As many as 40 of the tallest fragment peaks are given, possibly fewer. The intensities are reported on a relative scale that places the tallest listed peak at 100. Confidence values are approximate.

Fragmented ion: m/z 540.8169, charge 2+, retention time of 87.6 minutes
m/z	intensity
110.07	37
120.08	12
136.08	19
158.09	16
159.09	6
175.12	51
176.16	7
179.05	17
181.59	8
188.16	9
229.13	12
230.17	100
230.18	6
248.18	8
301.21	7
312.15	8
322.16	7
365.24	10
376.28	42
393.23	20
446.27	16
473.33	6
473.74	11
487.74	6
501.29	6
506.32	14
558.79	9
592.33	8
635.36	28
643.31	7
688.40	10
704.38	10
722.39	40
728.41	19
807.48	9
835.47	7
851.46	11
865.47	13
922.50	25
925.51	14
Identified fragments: 136.08 [immonium Y], 158.09 [y1-17], 175.12 [y1], 229.13 [y2-17], 230.17 [cleaved tag], 365.24 [a1], 393.23 [b1], 446.27 [y4], 506.32 [b2], 635.36 [b3], 688.40 [y6], 704.38 [b4-18], 722.39 [b4], 807.48 [a5], 835.47 [b5]
Peptide call: [TMT6plex]-YIESLAR (confidence 99%)
Modifications: a TMT 6/10/11-plex tag on the N-terminus | Calculated mass: 1079.6178 Da | Matched intensity: 54% | Backbone bonds with an ion: 6 of 6 | Protein match: CLIP-associating protein 1 (CLASP1, A0A0B8RW00) | Residues: 957-963 | Organism: Sus scrofa | Measured neutral mass: 1079.619 Da | Order taken from the database: none

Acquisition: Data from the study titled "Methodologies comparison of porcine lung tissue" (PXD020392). Organism(s): Sus scrofa domesticus. Sample details: material: lung tissue; tmt mix: control and hydrogen sulfide inhalation lung samples; fraction: fraction 4. Peptides were produced with trypsin as the protease. Instrument: Orbitrap Fusion Lumos (fragmentation by HCD).